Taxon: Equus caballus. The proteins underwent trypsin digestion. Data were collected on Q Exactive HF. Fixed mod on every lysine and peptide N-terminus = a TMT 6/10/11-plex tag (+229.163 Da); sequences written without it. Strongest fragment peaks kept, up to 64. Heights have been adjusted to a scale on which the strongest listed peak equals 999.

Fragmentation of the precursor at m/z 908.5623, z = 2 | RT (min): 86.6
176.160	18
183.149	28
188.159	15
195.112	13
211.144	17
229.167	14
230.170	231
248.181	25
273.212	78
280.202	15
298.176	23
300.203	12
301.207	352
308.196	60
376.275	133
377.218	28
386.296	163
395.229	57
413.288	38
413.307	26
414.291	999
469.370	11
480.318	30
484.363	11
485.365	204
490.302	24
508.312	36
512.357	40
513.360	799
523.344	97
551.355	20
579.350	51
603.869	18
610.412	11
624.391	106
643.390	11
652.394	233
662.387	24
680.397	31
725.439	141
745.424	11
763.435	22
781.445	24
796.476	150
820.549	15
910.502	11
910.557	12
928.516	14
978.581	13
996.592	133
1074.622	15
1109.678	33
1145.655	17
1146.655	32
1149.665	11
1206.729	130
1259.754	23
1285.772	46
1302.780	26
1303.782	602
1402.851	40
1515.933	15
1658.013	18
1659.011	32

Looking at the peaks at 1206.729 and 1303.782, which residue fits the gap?
They sit 97.053 apart, and that matches proline (P) (residue mass 97.053).

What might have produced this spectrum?
ALVPPISLATTFK - 99%

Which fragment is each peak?
b2 at 414.291; b3 at 513.360; y10 at 1303.782; b1 at 301.207; y10 2+ at 652.394; tag ion at 230.170; a3 at 485.365; a2 at 386.296; y5 at 796.476; y4 at 725.439; y1 at 376.275; y7 at 996.592; y9 at 1206.729; y3 at 624.391; y2 at 523.344; a1 at 273.212; int. PPI at 308.196; int. PPIS at 395.229; int. PPISLA at 579.350; y10-H2O at 1285.772; y11 at 1402.851; int. PPISL at 508.312; y8 at 1109.678; int. PI-CO at 183.149; int. PIS at 298.176; y9 2+ at 603.869; int. PI at 211.144; b6 at 820.549; y12 at 1515.933; y7-H2O at 978.581; int. PP at 195.112; y10-H2O 2+ at 643.390; b4 at 610.412

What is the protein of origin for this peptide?
Cystathionine gamma-lyase (CTH, A0A9L0R180), residues 63 to 75.